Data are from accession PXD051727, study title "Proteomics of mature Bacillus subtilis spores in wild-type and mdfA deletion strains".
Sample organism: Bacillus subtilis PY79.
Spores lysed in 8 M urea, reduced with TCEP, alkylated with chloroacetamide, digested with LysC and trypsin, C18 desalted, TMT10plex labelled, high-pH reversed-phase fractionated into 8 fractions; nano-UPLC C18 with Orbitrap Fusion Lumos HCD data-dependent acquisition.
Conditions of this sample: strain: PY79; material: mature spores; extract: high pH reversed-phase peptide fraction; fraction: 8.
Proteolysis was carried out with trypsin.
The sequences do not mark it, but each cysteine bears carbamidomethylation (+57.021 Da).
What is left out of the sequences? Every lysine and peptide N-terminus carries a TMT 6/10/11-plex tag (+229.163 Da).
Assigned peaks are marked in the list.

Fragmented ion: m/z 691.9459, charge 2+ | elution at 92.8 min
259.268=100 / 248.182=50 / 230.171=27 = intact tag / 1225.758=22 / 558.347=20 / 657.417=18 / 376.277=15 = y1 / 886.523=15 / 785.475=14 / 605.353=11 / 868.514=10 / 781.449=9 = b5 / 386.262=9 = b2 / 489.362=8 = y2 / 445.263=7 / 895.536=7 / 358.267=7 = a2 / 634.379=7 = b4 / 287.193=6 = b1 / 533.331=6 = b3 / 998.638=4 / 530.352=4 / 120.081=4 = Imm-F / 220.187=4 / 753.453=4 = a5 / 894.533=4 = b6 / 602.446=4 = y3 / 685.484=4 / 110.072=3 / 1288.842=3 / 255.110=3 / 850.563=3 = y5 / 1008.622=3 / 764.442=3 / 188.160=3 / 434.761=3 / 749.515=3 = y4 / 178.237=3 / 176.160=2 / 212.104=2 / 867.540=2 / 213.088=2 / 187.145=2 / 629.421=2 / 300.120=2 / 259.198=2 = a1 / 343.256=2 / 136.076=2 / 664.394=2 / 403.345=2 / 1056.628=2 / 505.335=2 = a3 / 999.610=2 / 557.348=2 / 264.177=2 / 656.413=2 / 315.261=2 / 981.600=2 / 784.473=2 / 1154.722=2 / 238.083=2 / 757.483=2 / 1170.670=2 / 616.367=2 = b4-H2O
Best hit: GVFTFIIK (confidence 99%)
Calculated mass: 1381.8739 Da | Bond coverage: 7 of 7 | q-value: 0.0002 | From protein: Uncharacterized Nudix hydrolase YvcI (yvcI, O06972) | Protein positions: 65-72 | Organism: Bacillus subtilis | Measured neutral mass: 1381.877 Da